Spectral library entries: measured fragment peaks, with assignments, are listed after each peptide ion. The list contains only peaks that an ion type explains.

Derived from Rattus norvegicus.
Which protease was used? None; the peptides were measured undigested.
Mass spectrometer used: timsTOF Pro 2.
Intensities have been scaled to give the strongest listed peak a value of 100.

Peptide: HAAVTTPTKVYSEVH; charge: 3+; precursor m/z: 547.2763
563.2840[100] b6-18
581.2980[58] b6
733.3400[56] y6
634.2730[56] y5
1059.5400[43] y9
716.3690[37] y13^2
861.4300[33] y7
379.2020[24] b4
962.4750[21] y8
462.2370[21] b5-18
761.3880[21] b8-18
255.1350[17] y2
693.3380[15] b13^2
Assignment confidence: high, 99%